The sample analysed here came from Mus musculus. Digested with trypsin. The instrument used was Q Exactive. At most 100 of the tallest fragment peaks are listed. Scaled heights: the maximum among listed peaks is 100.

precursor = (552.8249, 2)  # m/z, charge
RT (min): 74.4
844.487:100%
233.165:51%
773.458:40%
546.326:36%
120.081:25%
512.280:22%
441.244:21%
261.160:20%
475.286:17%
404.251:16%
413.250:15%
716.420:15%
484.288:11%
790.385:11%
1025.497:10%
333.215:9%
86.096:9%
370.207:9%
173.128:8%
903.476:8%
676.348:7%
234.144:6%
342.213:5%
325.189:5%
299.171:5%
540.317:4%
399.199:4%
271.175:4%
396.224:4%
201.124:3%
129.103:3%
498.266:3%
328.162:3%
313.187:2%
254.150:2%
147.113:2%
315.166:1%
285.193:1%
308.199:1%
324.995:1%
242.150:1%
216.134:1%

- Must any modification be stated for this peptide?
  No, nothing to report.

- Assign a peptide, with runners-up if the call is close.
  FLAGGIAAAVSK
Assignment confidence: 99%

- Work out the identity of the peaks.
  Imm-L/I = 86.096, Imm-F = 120.081, y1-H2O = 129.103, y1 = 147.113, y2-H2O = 216.134, a2 = 233.165, y2 = 234.144, internal LAG = 242.150, b2 = 261.160, internal LAGG = 299.171, internal GIAA = 313.187, y3 = 333.215, y4 = 404.251, y5 = 475.286, y6 = 546.326, y8 = 716.420, y9 = 773.458, y10 = 844.487

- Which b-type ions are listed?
  b2.

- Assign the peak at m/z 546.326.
  The signal at m/z 546.326 corresponds to y6, namely the last 6 residues (AAAVSK), charge 1+.